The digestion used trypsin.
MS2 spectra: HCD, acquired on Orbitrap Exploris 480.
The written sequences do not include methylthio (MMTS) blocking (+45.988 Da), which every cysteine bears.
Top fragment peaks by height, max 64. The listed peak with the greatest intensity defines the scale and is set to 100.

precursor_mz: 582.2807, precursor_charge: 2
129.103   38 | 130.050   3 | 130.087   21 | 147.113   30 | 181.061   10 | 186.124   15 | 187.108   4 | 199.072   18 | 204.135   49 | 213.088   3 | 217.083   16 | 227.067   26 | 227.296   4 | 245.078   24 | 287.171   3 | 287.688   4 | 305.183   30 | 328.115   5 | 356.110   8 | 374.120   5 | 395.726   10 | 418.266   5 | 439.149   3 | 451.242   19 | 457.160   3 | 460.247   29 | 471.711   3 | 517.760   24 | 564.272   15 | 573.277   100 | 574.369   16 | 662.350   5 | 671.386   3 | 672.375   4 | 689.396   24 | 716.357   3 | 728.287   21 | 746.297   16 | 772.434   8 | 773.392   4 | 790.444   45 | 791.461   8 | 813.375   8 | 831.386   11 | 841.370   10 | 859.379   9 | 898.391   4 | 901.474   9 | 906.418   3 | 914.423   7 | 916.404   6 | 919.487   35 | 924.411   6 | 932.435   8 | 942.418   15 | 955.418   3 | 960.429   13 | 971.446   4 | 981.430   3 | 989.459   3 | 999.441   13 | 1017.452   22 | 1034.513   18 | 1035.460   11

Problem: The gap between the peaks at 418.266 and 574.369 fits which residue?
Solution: Gap of 156.103 observed, consistent with residue mass 156.101 for arginine (R).

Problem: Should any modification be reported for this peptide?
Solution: No, nothing to report.

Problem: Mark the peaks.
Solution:
- y1, 147.113
- y2, 204.135
- y3, 305.183
- y4, 418.266
- y5, 574.369
- y5++, 287.688
- y6, 689.396
- y7, 790.444
- y7++, 395.726
- y8, 919.487
- y8++, 460.247
- y9, 1034.513
- y9++, 517.760
- b2, 245.078
- b3, 374.120
- b6, 746.297
- b7, 859.379
- b8, 960.429
- b9, 1017.452
- y1-H2O, 129.103
- y1-NH3, 130.087
- y2-H2O, 186.124
- y2-NH3, 187.108
- y3-H2O, 287.171
- y6-H2O, 671.386
- y6-NH3, 672.375
- y7-H2O, 772.434
- y8-H2O, 901.474
- y8-H2O++, 451.242
- b2-H2O, 227.067
- b3-H2O, 356.110
- b4-H2O, 457.160
- b6-H2O, 728.287
- b7-H2O, 841.370
- b8-H2O, 942.418
- b8-H2O++, 471.711
- b9-H2O, 999.441
- a2, 217.083
- a7, 831.386
- a8, 932.435
- a9, 989.459
- precursor-H2O++, 573.277

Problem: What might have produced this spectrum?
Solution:
* EDETDRITGK (confidence 0.99)

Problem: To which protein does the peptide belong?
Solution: Phragmoplastin DRP1C (DRP1C, Q8LF21), residues 109 to 118 (shared; other genes: 5).

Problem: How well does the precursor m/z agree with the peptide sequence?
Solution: Computed m/z 582.2806, giving +0.2 ppm error.

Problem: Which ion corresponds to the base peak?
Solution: The ion at m/z 573.277 is precursor-H2O++, corresponding to the whole peptide after loss of water.